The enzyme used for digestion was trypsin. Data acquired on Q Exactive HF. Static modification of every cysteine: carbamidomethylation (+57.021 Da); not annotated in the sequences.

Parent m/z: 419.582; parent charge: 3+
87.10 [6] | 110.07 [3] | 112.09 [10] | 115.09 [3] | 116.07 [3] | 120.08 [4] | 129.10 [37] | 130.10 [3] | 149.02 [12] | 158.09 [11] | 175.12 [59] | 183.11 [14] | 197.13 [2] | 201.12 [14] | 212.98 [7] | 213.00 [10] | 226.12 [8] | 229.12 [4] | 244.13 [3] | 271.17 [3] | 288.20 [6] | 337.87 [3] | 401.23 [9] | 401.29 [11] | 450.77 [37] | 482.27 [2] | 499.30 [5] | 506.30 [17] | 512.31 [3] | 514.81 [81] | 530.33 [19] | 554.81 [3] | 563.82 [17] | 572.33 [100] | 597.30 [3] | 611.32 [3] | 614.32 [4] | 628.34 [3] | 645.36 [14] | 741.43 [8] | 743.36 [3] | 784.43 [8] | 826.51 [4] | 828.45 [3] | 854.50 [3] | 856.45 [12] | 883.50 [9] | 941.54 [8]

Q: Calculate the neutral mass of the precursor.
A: 1255.724 Da, the result of (m/z minus 1.00728) times 3.

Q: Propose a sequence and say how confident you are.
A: LDKVRDELIR
Estimated probability: 0.99
Other possibilities: none in contention

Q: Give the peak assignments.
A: 175.12 (y1+) | 288.20 (y2+) | 401.29 (y3+) | 530.33 (y4+) | 645.36 (y5+) | 401.23 (y6++) | 450.77 (y7++) | 514.81 (y8++) | 572.33 (y9++) | 229.12 (b2+) | 856.45 (b7+) | 158.09 (y1-NH3+) | 271.17 (y2-NH3+) | 784.43 (y6-NH3+) | 883.50 (y7-NH3+) | 506.30 (y8-NH3++) | 563.82 (y9-NH3++) | 201.12 (a2+) | 244.13 (DK internal) | 499.30 (DKVR internal) | 112.09 (imm R-NH3)

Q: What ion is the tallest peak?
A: What appears at m/z 572.33 is y9++, namely the last 9 residues (DKVRDELIR), charge 2+.

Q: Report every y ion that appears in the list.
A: y1, y2, y3, y4, y5, y6, y7, y8 and y9.

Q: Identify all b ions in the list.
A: b2 and b7.

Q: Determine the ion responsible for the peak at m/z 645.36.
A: The identity of the m/z 645.36 peak is y5+: the last 5 residues (DELIR), charge 1+.